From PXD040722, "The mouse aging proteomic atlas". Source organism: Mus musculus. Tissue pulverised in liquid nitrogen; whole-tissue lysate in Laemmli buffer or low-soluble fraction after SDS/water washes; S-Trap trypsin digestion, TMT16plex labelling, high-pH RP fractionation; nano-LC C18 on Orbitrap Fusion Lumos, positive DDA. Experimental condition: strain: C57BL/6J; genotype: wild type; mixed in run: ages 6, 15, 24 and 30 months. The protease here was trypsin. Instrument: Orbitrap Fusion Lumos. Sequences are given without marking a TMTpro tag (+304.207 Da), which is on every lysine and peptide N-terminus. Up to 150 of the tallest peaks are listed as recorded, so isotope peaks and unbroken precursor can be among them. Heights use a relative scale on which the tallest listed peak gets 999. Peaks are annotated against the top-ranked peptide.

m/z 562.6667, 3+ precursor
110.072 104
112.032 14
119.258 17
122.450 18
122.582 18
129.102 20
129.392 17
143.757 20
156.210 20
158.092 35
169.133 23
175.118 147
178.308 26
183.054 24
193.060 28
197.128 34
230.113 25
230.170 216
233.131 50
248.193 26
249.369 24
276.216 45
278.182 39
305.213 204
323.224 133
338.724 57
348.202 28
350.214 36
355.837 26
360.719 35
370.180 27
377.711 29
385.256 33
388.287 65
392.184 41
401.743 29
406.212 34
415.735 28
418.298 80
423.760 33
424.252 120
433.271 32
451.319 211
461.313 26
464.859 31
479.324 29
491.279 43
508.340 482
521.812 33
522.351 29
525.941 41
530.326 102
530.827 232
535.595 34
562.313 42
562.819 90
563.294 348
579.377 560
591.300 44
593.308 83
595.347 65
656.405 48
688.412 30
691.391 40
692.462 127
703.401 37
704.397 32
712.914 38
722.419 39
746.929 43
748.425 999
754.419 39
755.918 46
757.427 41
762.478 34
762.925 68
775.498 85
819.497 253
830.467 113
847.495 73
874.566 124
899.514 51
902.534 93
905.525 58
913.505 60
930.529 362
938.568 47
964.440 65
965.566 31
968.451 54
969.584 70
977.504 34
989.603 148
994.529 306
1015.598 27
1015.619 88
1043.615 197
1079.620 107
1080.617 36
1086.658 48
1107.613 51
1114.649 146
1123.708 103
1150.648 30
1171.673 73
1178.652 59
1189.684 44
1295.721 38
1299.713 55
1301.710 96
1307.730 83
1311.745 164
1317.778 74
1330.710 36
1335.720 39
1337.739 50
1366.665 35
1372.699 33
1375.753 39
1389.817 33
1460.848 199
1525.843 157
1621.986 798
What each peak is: 451.319 -> y1 | 508.340 -> y2 | 579.377 -> y3 | 692.462 -> y4 | 938.568 -> y6 | 461.313 -> b1 | 748.425 -> b4 | 847.495 -> b5 | 424.252 -> b5(2+) | 994.529 -> b6 | 1107.613 -> b7 | 1178.652 -> b8 | 775.498 -> y5-CH4SO | 874.566 -> y6-CH4SO | 830.467 -> b5-NH3 | 415.735 -> b5-NH3(2+) | 930.529 -> b6-CH4SO | 977.504 -> b6-NH3 | 1043.615 -> b7-CH4SO | 1114.649 -> b8-CH4SO | 1171.673 -> b9-CH4SO | 819.497 -> a5 | 1079.620 -> a7 | 1150.648 -> a8 | 305.213 -> whole tag | 1080.617 -> a7 iso1
Best hit: RATDVM(+15.99)IAGK (0.99)
Mods: oxidation on M6
Chemical formula: C60[13C]14H130N16[15N]4O21S
Theoretical neutral mass: 1684.9791 Da
Share of listed intensity explained: 43%
Order not fixed by the main ion series: A2-D4